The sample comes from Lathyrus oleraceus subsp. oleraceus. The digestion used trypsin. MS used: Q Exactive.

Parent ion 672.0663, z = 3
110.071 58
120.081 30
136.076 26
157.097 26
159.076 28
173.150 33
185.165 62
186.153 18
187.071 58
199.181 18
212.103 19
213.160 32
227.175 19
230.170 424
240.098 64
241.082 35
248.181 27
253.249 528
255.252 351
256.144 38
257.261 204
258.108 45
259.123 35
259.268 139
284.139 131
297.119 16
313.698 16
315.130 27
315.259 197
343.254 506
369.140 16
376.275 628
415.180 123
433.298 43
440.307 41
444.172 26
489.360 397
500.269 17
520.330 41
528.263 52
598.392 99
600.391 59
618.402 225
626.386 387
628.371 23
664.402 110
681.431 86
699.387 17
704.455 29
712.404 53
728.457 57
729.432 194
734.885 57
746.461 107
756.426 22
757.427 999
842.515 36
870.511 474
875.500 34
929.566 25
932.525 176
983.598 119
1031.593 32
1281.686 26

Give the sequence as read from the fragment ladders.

The precursor has m/z 672.0663 and charge 3+, which gives a neutral mass of 2013.177 Da.

The y ions, taken from the C-terminus, build up from water plus a proton (19.018):
y1 376.275: +357.257 = K(+229.16)
y2 489.360: +113.085 = L/I
y3 618.402: +129.042 = E
y4 746.461: +128.059 = Q
y5 875.500: +129.039 = E
y6 932.525: +57.025 = G
y7 1031.593: +99.068 = V
Remaining mass between the last y ion and MH+: 982.59 = an unassigned stretch

b ladder (N-terminus first), start = proton (1.007):
b1 343.254: +342.247 = L/I with the terminal +229.16
b2 440.307: +97.053 = P
b3 626.386: +186.079 = W
b4 757.427: +131.041 = M
b5 870.511: +113.084 = L/I
b6 983.598: +113.087 = L/I

The peptide in the match is (tmt)-IPWMILVGEQEIK(tmt), at 2013.174 Da by calculation. Telling L from I takes more than these masses.

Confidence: 99%
Labelled peaks: 757.427 b4 | 376.275 y1 | 343.254 b1 | 870.511 b5 | 230.170 cleaved tag | 489.360 y2 | 626.386 b3 | 618.402 y3 | 315.259 a1 | 729.432 y4-NH3 | 932.525 y6 | 284.139 internal-PW | 415.180 internal-PWM | 983.598 b6 | 746.461 y4 | 598.392 a3 | 240.098 internal-EQ-H2O | 185.165 internal-LV-CO | 600.391 y3-H2O | 187.071 internal-GE | 728.457 y4-H2O | 528.263 internal-PWMI | 258.108 internal-EQ | 440.307 b2 | 256.144 internal-PW-CO | 842.515 a5 | 875.500 y5 | 213.160 internal-LV | 1031.593 y7 | 159.076 internal-GE-CO | 315.130 internal-GEQ | 444.172 internal-GEQE | 157.097 internal-VG | 227.175 internal-IL | 199.181 internal-IL-CO | 297.119 internal-GEQ-H2O